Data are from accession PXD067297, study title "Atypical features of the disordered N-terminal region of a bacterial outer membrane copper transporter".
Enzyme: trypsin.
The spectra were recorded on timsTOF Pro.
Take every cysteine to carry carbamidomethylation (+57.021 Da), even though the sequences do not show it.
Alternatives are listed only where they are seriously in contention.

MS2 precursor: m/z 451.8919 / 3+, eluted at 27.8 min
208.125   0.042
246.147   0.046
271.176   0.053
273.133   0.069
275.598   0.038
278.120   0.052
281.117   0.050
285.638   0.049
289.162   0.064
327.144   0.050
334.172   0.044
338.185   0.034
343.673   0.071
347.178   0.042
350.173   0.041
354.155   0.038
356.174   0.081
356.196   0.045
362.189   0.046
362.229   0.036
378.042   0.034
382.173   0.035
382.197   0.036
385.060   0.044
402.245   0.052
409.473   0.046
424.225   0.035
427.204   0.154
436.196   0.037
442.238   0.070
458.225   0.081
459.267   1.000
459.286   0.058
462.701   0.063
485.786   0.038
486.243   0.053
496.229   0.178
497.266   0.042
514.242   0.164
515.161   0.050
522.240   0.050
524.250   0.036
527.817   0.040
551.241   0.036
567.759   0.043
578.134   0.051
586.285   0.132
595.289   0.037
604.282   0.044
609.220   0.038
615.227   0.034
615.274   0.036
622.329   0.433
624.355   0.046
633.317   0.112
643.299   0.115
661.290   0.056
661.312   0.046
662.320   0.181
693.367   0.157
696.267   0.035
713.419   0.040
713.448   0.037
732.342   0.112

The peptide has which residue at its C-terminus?
Arginine, i.e. R.

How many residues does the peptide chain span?
12 residues.

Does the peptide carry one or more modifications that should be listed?
None.

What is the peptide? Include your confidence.
FAHASFAYGLNR (99%)

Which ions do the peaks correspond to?
289.162 is y2; 402.245 is y3; 459.267 is y4; 622.329 is y5; 693.367 is y6; 356.174 is b3; 427.204 is b4; 514.242 is b5; 661.312 is b6; 732.342 is b7; 442.238 is y4-NH3; 595.289 is y11-NH3++; 496.229 is b5-H2O; 643.299 is b6-H2O; 524.250 is b10-H2O++; 486.243 is a5; 633.317 is a6; 382.173 is FAY internal

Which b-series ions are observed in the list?
b3, b4, b5, b6 and b7.

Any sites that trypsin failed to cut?
No, none.

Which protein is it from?
Isocitrate dehydrogenase [NADP] (CCNA_02607, A0A0H3C9I5), residues 190 to 201.

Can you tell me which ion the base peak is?
m/z 459.267 is assigned as y4, that is, the last 4 residues (GLNR), charge 1+.